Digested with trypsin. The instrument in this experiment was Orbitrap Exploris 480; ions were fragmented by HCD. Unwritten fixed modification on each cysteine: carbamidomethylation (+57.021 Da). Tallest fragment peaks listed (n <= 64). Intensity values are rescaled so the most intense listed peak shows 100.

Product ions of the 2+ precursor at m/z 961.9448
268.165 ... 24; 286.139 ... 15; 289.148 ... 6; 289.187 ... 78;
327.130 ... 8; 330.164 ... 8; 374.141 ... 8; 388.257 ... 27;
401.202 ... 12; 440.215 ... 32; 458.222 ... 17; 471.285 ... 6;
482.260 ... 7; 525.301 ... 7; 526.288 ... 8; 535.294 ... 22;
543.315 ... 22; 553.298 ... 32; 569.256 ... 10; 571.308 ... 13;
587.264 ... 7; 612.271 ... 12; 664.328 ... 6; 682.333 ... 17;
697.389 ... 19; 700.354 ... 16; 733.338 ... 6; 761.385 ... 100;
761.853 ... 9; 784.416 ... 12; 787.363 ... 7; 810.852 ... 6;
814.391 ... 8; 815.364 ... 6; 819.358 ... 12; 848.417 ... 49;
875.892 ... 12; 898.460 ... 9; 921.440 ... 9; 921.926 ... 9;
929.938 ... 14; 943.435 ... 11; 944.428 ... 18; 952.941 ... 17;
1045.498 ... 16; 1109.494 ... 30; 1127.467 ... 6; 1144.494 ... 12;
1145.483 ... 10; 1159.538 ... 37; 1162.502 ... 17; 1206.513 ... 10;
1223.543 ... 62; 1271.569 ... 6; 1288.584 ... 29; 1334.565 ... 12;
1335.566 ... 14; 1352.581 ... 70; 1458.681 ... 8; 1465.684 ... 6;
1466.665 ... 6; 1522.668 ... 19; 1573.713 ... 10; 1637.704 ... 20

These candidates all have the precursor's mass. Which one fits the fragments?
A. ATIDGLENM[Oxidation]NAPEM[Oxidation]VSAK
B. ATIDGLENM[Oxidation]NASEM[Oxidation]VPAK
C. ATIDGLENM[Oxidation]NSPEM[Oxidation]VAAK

C (ATIDGLENM[Oxidation]NSPEM[Oxidation]VAAK).

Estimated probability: 99%
Fragment matches:
| m/z | ion |
|---|---|
| 268.165 | b3-H2O |
| 286.139 | int(IDG) |
| 289.187 | y3 |
| 330.164 | int(TID) |
| 388.257 | y4 |
| 401.202 | b4 |
| 440.215 | b5-H2O |
| 458.222 | b5 |
| 535.294 | y5 |
| 543.315 | a6 |
| 553.298 | b6-H2O |
| 571.308 | b6 |
| 612.271 | y11++ |
| 664.328 | y6 |
| 682.333 | b7-H2O |
| 697.389 | y7-CH4SO |
| 700.354 | b7 |
| 733.338 | y13++ |
| 761.385 | y7 |
| 761.853 | y14++ |
| 784.416 | y8-CH4SO |
| 787.363 | y15-CH4SO++ |
| 810.852 | y15-NH3++ |
| 814.391 | b8 |
| 819.358 | y15++ |
| 848.417 | y8 |
| 875.892 | y16++ |
| 898.460 | y9-CH4SO |
| 929.938 | precursor-CH4SO++ |
| 943.435 | b9-H2O |
| 952.941 | precursor-H2O++ |
| 1045.498 | y10-CH4SO |
| 1109.494 | y10 |
| 1144.494 | b11-H2O |
| 1145.483 | b11-NH3 |
| 1159.538 | y11-CH4SO |
| 1162.502 | b11 |
| 1206.513 | y11-NH3 |
| 1223.543 | y11 |
| 1288.584 | y12-CH4SO |
| 1334.565 | y12-H2O |
| 1335.566 | y12-NH3 |
| 1352.581 | y12 |
| 1458.681 | y14-CH4SO |
| 1465.684 | y13 |
| 1522.668 | y14 |
| 1573.713 | y15-CH4SO |
| 1637.704 | y15 |